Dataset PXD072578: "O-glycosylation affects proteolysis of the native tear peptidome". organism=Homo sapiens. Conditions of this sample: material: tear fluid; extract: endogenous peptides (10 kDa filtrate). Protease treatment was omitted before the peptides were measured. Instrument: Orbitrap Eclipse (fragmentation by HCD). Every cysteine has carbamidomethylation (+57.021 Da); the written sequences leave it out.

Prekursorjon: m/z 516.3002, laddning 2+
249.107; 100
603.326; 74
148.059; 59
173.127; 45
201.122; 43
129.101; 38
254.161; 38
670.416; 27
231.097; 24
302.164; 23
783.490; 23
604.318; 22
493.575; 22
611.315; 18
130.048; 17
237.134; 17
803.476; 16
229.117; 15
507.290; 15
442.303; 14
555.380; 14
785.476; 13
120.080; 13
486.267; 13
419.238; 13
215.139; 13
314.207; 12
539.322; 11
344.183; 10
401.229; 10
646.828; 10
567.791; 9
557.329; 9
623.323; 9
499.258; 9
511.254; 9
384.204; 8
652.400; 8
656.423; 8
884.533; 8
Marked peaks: 148.059 = y1, 249.107 = y2, 803.476 = y7, 229.117 = b2, 557.329 = b5, 670.416 = b6, 783.490 = b7, 884.533 = b8, 130.048 = y1-18, 231.097 = y2-18, 344.183 = y3-18, 785.476 = y7-18, 539.322 = b5-18, 652.400 = b6-18, 201.122 = a2, 507.290 = precursor-18^2, 215.139 = internal LT, 314.207 = internal SIL
Assignment: VEKSILLTE 0.99
Modified residues: none
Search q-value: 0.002
Neutral mass: 1030.586 Da
Stretches of unproven order: V1-E2, K3-I5